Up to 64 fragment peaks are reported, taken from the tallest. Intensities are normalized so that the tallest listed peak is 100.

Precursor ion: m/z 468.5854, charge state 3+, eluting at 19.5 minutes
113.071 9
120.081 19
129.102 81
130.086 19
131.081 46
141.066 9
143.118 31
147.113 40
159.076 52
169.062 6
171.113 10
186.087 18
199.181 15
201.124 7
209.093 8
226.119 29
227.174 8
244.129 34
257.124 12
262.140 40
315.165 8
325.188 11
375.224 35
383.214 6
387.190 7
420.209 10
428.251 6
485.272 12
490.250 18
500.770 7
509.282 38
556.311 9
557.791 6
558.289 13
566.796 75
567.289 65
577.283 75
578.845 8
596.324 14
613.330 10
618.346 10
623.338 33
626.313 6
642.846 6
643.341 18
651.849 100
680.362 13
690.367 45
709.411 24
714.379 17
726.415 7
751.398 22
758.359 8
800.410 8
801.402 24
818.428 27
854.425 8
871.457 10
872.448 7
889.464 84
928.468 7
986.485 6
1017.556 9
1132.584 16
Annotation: y12(2+) = 651.849, y8 = 889.464, y1-H2O = 129.102, y10(2+) = 566.796, y5 = 577.283, b2 = 159.076, a2 = 131.081, y6 = 690.367, y2 = 262.140, y1 = 147.113, y9(2+) = 509.282, y3 = 375.224, y2-H2O = 244.129, y11(2+) = 623.338, internal GI-CO = 143.118, y7 = 818.428, y7-NH3 = 801.402, y1-NH3 = 130.086, y4 = 490.250, y12-NH3(2+) = 643.341, b7 = 714.379, y10 = 1132.584, y10-NH3(2+) = 558.289, internal GI = 171.113, y8-H2O = 871.457, y9 = 1017.556, b2-H2O = 141.066, internal DKA = 315.165, y7-H2O = 800.410, b4 = 387.190, internal IS = 201.124, y9-NH3(2+) = 500.770, internal IDKA = 428.251, y12-H2O(2+) = 642.846, y10-H2O(2+) = 557.791
What it could be:
1. TGIDKAQISDLDK, 99%
Modified residues: none | Chemical formula: C59H102N16O23 | Monoisotopic mass: 1402.7304 Da | Precursor error: +2.8 ppm | Explained intensity: 73% | Bond coverage: 12 of 12 | Source protein: DUF4136 domain-containing protein (Celly_0689, F0RBQ7) | Organism: Cellulophaga lytica | Residues whose order the peaks leave open: none

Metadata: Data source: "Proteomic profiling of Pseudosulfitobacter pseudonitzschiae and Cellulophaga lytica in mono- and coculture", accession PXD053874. Organisms in this study: Cellulophaga lytica and Pseudosulfitobacter pseudonitzschiae. The sample: material: cells from agar colonies; medium: RMAR agar (1.2% agar). Digested with trypsin. How were the spectra acquired? On Orbitrap Exploris 480, using HCD.